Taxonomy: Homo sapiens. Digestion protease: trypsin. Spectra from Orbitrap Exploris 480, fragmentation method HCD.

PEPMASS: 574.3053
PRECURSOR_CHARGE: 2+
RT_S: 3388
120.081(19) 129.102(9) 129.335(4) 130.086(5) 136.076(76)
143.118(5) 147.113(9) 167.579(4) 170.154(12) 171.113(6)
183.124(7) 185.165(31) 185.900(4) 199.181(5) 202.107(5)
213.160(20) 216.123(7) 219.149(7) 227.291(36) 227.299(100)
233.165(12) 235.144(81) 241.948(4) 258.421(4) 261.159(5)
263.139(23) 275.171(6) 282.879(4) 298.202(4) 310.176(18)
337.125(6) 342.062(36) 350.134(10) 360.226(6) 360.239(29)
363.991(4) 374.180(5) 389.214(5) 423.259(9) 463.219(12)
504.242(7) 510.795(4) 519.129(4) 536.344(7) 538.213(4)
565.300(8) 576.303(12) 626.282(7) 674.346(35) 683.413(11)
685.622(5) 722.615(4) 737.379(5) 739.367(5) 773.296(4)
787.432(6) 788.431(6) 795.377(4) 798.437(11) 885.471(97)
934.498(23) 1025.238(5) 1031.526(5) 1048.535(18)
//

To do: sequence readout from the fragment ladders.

Converting the precursor at m/z 574.3053 (2+) to neutral mass gives 1146.596 Da.

Beginning at water plus a proton (19.018), read the y ions from the C-terminus:
y1 147.113: +128.095 = K
y2 310.176: +163.063 = Y
y3 423.259: +113.083 = L/I
y4 536.344: +113.085 = L/I
y5 683.413: +147.069 = F
y6 798.437: +115.024 = D
y7 885.471: +87.034 = S
y8 1048.535: +163.064 = Y
Taking the last y ion from MH+ leaves 99.07 = V

Assigned peptide VYSDFLLYK, theoretical mass 1146.596 Da. The masses do not tell L from I, so that choice is not read from the ladders.

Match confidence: high, 99%
Fragment matches:
- y7, 885.471
- a2, 235.144
- imm. Y, 136.076
- b2, 263.139
- imm. F, 120.081
- y2, 310.176
- y8, 1048.535
- int. FL-CO, 233.165
- int. SDFL, 463.219
- y5, 683.413
- y6, 798.437
- int. SDF, 350.134
- y1, 147.113
- y3, 423.259
- y1-H2O, 129.102
- precursor-H2O(2+), 565.300
- y4, 536.344
- y1-NH3, 130.086
- int. FL, 261.159